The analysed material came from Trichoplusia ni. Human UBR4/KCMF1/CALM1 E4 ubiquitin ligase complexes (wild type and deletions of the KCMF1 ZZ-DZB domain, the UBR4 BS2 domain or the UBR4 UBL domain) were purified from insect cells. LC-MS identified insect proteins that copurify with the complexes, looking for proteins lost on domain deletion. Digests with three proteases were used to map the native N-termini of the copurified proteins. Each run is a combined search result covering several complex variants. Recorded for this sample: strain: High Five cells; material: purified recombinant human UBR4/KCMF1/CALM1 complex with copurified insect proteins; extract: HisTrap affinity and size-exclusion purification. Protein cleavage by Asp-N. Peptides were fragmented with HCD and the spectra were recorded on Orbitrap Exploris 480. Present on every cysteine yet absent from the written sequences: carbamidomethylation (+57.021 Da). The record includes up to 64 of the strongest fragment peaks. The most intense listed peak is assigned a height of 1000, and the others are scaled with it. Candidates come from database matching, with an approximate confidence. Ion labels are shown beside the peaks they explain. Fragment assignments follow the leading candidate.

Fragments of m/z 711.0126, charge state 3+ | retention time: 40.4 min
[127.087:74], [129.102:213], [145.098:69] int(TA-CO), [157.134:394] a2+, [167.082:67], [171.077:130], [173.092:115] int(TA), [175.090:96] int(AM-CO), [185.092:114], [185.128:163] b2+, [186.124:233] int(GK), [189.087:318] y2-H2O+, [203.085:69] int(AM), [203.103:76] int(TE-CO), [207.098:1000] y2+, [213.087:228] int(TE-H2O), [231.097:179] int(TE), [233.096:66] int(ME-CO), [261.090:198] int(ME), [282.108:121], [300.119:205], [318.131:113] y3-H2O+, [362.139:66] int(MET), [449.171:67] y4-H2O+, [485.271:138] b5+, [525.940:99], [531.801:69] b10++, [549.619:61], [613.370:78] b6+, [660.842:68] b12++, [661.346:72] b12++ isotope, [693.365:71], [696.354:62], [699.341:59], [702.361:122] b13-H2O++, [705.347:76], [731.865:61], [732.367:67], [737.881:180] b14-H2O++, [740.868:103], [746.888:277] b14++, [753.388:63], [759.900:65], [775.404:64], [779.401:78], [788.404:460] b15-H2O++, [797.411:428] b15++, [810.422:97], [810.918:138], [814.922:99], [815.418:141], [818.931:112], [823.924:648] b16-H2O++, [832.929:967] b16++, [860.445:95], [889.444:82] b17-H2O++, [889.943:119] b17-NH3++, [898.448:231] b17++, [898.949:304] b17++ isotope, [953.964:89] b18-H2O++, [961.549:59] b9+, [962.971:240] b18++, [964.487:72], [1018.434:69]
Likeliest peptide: ALGKDKGKYTEETATAMETS - 99%
Mods: none
Calculated monoisotopic mass: 2130.0151 Da
Cleavages seen: 11 of 19
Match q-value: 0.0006
Cleavage: one end was not made by the enzyme